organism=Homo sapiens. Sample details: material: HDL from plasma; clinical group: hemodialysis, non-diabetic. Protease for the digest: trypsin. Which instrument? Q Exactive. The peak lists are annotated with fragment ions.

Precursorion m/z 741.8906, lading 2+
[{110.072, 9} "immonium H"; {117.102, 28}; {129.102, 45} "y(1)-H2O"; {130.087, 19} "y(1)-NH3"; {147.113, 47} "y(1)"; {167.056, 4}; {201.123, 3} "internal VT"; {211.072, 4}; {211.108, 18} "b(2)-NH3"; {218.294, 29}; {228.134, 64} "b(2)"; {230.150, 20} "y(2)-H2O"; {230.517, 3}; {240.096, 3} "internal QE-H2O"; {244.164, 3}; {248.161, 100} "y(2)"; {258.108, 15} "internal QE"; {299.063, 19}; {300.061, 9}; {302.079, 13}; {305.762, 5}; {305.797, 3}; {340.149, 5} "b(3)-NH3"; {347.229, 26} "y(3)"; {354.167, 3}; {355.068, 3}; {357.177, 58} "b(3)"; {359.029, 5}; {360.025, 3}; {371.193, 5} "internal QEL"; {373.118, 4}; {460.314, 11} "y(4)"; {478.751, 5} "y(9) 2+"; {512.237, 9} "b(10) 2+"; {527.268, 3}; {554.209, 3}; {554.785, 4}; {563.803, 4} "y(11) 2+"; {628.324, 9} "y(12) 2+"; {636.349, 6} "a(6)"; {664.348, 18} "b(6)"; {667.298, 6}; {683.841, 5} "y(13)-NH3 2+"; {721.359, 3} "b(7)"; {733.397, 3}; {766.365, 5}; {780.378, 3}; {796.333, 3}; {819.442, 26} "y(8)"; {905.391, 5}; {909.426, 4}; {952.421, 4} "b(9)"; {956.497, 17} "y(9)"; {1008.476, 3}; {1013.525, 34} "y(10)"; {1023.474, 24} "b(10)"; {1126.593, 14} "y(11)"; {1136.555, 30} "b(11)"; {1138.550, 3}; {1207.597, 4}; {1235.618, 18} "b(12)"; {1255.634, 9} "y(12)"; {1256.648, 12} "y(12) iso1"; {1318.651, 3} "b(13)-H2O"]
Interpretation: VQELGHGC[+57.0215]AALVTK - high
Modifications: carbamidomethylation on C8 | Chemical formula: C63H107N19O20S | Theoretical neutral mass: 1481.7660 Da | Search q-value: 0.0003 | Protein: Talin-1 (TLN1, Q9Y490) | Position in protein: 1920-1933